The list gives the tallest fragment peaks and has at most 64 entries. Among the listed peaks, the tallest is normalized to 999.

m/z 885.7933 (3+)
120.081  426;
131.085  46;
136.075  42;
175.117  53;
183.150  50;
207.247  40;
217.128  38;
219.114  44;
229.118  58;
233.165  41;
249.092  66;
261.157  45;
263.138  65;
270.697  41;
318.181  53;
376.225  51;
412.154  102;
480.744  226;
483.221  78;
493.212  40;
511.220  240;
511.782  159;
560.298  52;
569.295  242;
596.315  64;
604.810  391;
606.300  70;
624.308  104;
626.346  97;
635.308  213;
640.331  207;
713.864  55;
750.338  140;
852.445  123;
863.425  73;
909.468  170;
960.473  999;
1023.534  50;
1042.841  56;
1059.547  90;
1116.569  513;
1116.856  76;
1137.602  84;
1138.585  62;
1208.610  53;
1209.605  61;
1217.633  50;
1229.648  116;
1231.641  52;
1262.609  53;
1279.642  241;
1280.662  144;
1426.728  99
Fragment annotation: 960.473 -> y9, 1116.569 -> y11, 120.081 -> F immonium, 1279.642 -> b13, 480.744 -> y9++, 635.308 -> y6, 909.468 -> b9, 750.338 -> y7, 852.445 -> b8, 1229.648 -> y12, 1426.728 -> b14, 626.346 -> b6, 1059.547 -> y10, 863.425 -> y8, 1209.605 -> b12 isotope, 229.118 -> internal LD, 1208.610 -> b12, 175.117 -> y1, 1262.609 -> b13-NH3, 318.181 -> internal FIG, 183.150 -> a2, 261.157 -> internal FI, 219.114 -> internal AF, 233.165 -> internal FI-CO
Suggested sequence: LPVQTSPEGLDAAFIGVPLDTGTSNR 95%
Mods: none
Theoretical neutral mass: 2654.3552 Da
Precursor error: +1.1 ppm
Cleavages seen: 13 of 25
From protein: Guanidino acid hydrolase, mitochondrial (AGMAT, Q9BSE5)
Protein positions: 62-87
Organism: Homo sapiens
Observed mass: 2654.358 Da
Stretches of unproven order: L1-S6, P7-E8, L10-A12, T21-N25

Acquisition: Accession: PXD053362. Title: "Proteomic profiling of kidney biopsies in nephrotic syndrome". Species sampled: Homo sapiens. Sample details: material: laser-microdissected kidney biopsy tissue (FFPE); clinical group: idiopathic nephrotic syndrome. Digestion protease: trypsin. Which instrument and fragmentation? Orbitrap Exploris 480 and HCD.